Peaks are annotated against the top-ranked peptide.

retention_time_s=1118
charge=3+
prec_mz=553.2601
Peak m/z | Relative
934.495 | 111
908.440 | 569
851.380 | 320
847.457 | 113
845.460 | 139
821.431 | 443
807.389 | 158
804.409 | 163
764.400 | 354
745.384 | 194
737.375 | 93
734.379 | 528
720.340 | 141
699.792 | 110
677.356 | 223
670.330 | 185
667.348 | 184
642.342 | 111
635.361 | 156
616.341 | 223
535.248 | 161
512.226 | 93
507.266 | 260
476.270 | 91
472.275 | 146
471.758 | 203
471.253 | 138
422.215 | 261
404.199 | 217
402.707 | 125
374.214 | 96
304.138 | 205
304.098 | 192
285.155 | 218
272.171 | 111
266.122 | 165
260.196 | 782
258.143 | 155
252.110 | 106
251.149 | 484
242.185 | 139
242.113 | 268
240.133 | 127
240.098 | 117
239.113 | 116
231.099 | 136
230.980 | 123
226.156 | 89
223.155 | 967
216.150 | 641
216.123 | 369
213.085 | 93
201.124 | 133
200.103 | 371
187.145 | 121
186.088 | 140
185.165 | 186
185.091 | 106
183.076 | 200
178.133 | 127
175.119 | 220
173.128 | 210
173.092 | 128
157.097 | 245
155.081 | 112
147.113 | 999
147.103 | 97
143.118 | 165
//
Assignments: [(147.113, "y1"), (260.196, "y2"), (476.270, "y4"), (720.340, "y6"), (851.380, "y7"), (251.149, "b2"), (507.266, "b4"), (670.330, "b5"), (807.389, "b6"), (404.199, "b6 2+"), (699.792, "b11 2+"), (242.185, "y2-H2O"), (223.155, "a2")]
Putative peptide: HIQQYHMEDSEIK
Estimated probability: 0.99
Modifications: none
Theoretical neutral mass: 1656.7566 Da
Share of listed intensity explained: 31%
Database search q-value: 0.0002
Protein: Protein OS-9 (OS9, Q3MHX6)
Species: Bos taurus
Observed mass: 1656.758 Da

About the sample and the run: This one is from Bos taurus. Recorded for this sample: material: anterior pituitary; time: 21 weeks of age. Protease used: trypsin. How were the spectra acquired? On Q Exactive HF, using HCD.